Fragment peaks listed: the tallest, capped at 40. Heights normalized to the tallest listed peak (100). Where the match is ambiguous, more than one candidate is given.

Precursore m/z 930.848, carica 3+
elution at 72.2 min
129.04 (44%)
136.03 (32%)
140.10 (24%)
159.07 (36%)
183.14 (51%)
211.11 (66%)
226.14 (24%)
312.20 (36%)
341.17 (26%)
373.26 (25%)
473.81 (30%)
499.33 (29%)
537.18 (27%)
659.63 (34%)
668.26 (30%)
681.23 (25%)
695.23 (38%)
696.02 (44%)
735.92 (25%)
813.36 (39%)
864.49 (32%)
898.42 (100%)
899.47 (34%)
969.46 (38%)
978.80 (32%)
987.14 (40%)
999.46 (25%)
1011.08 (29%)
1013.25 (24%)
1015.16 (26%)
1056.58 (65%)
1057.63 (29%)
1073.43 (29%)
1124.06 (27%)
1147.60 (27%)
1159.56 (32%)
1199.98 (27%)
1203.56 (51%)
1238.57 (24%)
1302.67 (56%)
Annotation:
159.07 y3^2 +VAK
898.42 y8
969.46 y9 +A
1056.58 y10 +S
1203.56 y11 +F
1302.67 y12 +V
1015.16 y20^2
341.17 b3 +ALR
537.18 b5 +PV
473.81 b9^2
659.63 b13^2
695.23 b14^2 +A
1124.06 b22^2
129.04 y1-H2O
999.46 b10-H2O
735.92 b15-H2O^2
899.47 y8 isotope
1057.63 y10 isotope
Likeliest peptide: ALRPVPQLAAEGDAVVFSAPQEVQVAK
Reliability: very strong
Alternative assignments: none close
Backbone bonds with an ion: 13 of 26; Source protein: Tubby-related protein 4 (Tulp4, Q9JIL5); Residues: 808-834; Taxon: Mus musculus; Precursor neutral mass: 2789.522 Da; Stretches of unproven order: A1-R3, P4-V5, P6-Q7, L8-A9, A10-D13, P20-E22, V23-Q24, V25-K27

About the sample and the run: Derived from Mus musculus. Recorded for this sample: strain: Swiss; material: brain synaptic membrane fraction; time: postnatal day 15; extract: co-immunoprecipitation, on-bead tryptic digest. Cleavage enzyme: trypsin. The spectra come from Orbitrap Fusion, and fragmentation was by HCD. MS2 resolution: low (0.5 m/z tolerance).